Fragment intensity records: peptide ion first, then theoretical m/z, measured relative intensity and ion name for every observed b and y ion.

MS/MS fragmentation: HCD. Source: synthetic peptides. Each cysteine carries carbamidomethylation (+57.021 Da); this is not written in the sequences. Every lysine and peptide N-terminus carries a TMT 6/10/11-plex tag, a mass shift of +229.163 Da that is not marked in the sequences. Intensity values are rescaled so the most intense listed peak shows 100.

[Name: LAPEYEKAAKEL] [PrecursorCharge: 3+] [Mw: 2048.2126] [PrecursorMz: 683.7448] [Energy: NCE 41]
343.2543/100.0 = b1
414.2914/80.0 = b2
818.4716/50.0 = y10++
853.9901/26.0 = y11++
640.3867/19.0 = b4
689.4395/18.0 = y4
705.4238/18.0 = y8++
760.4766/18.0 = y5
559.3709/17.0 = y6++
618.4024/16.0 = y3
680.8975/9.0 = b8++
645.3789/8.0 = b7++
932.4927/8.0 = b6
716.4160/7.0 = b9++
623.8922/6.0 = y7++
803.4501/6.0 = b5
769.9451/4.0 = y9++
1117.7345/3.0 = y6
1289.7506/2.0 = b7
1409.8405/2.0 = y8
511.3441/1.0 = b3
//

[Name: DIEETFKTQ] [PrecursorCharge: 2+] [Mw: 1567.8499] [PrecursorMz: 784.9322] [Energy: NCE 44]
345.1971/100.0 = b1
587.3238/33.0 = b3
716.3664/28.0 = b4
458.2812/22.0 = b2
817.4141/15.0 = b5
605.3820/8.0 = y3
964.4825/5.0 = b6
752.4504/4.0 = y4
147.0764/3.0 = y1
853.4981/3.0 = y5
982.5406/3.0 = y6
248.1241/2.0 = y2
661.3738/2.0 = b7++
1111.5833/2.0 = y7
//

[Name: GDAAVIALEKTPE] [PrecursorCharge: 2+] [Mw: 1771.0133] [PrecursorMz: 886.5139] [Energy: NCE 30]
764.4610/100.0 = b11++
473.2557/73.0 = b3
713.9371/40.0 = b10++
643.3613/37.0 = b5
756.4453/30.0 = b6
827.4824/23.0 = b7
544.2928/20.0 = b4
1016.5825/17.0 = y7
703.4188/16.0 = y4
1299.7721/14.0 = y10
832.4614/12.0 = y5
1069.6091/11.0 = b9
1129.6666/11.0 = y8
945.5454/10.0 = y6
940.5665/9.0 = b8
245.1132/8.0 = y2
402.2186/5.0 = b2
1228.7350/4.0 = y9
346.1609/3.0 = y3
//

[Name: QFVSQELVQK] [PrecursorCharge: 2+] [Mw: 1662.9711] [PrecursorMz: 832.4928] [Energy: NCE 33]
358.2288/100.0 = b1
504.3343/73.0 = y2
376.2757/65.0 = y1
505.2972/65.0 = b2
604.3656/61.0 = b3
603.4027/37.0 = y3
1060.6200/35.0 = y7
948.4988/34.0 = b6
716.4868/29.0 = y4
1160.6512/25.0 = b8
845.5294/21.0 = y5
819.4562/20.0 = b5
691.3976/19.0 = b4
1306.7568/16.0 = y9
1159.6884/12.0 = y8
973.5880/10.0 = y6
1288.7098/7.0 = b9
//

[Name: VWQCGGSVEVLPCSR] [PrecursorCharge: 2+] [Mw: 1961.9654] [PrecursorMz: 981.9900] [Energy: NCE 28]
329.2386/100.0 = b1
519.2344/82.0 = y4
515.3179/40.0 = b2
643.3765/33.0 = b3
632.3185/26.0 = y5
731.3868/22.0 = y6
175.1190/17.0 = y1
1232.5931/17.0 = b9
1320.6035/15.0 = y12
860.4286/14.0 = y7
1103.5505/14.0 = y10
1444.7456/14.0 = b11
803.4072/13.0 = b4
1160.5729/12.0 = y11
1331.6615/12.0 = b10
1634.7413/10.0 = y14
959.4979/9.0 = y8
1004.4821/8.0 = b7
1448.6621/5.0 = y13
262.1510/4.0 = y2
1046.5299/4.0 = y9
422.1816/2.0 = y3
//